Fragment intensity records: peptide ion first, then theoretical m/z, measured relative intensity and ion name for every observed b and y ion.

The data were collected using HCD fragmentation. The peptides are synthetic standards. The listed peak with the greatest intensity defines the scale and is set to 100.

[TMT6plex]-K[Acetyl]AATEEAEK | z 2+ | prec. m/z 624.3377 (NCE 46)
972.520 5 = b7
901.483 43 = b6
772.440 73 = b5
643.398 59 = b4
605.278 2 = y5
542.350 75 = b3
476.235 3 = y4
471.313 84 = b2
400.276 100 = b1
347.193 14 = y3
322.202 12 = b4++
276.155 14 = y2
147.113 47 = y1

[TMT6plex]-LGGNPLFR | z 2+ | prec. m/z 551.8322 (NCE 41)
781.477 10 = b6
760.410 20 = y7
703.389 2 = y6
668.393 8 = b5
571.340 100 = b4
532.324 11 = y4
457.297 11 = b3
400.276 3 = b2
343.254 8 = b1
322.187 5 = y2
175.119 33 = y1

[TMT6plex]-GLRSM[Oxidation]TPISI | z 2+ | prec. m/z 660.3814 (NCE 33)
1188.661 2 = b9
1101.629 15 = b8
891.492 7 = b6
790.444 1 = b5
643.409 3 = b4
594.834 74 = b9++
556.377 6 = b3
551.318 100 = b8++
530.318 6 = y5
494.776 10 = b7++
446.250 28 = b6++
429.271 33 = y4
395.726 11 = b5++
332.218 3 = y3
219.134 74 = y2
132.102 13 = y1

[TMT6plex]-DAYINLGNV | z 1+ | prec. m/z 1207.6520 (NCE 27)
1090.573 44 = b8
976.530 36 = b7
919.509 98 = b6
863.462 3 = y8
806.425 95 = b5
792.425 2 = y7
692.382 100 = b4
629.362 2 = y6
579.298 71 = b3
516.278 3 = y5
416.234 28 = b2
402.235 2 = y4
345.197 20 = b1

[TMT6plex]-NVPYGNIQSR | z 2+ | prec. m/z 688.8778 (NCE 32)
1202.637 7 = b9
1115.605 6 = b8
1033.542 17 = y9
987.546 12 = b7
934.474 100 = y8
874.462 21 = b6
837.421 5 = y7
760.419 5 = b5
703.398 7 = b4
674.358 6 = y6
617.337 1 = y5
540.334 1 = b3
517.275 1 = y9++
503.294 3 = y4
467.741 2 = y8++
443.282 63 = b2
390.210 3 = y3
344.213 52 = b1
262.151 4 = y2
175.119 20 = y1

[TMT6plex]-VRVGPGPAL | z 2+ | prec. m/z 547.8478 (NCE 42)
963.594 4 = b8
892.557 2 = b7
795.504 49 = b6
766.457 15 = y8
738.482 6 = b5
641.430 17 = b4
610.356 6 = y7
584.408 4 = b3
511.287 34 = y6
485.340 26 = b2
482.301 49 = b8++
454.266 55 = y5
446.782 100 = b7++
398.256 85 = b6++
369.745 26 = b5++
357.213 17 = y4
329.239 32 = b1
321.218 40 = b4++
300.192 87 = y3
203.139 17 = y2
132.102 17 = y1

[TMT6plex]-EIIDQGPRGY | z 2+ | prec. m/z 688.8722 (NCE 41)
1018.532 13 = y9
982.541 2 = b7
905.448 7 = y8
885.488 13 = b6
828.466 12 = b5
792.363 8 = y7
700.408 79 = b4
677.337 100 = y6
585.381 28 = b3
569.825 3 = b8++
549.278 15 = y5
492.257 10 = y4
472.297 62 = b2
395.204 2 = y3
359.213 88 = b1
239.103 3 = y2
182.081 6 = y1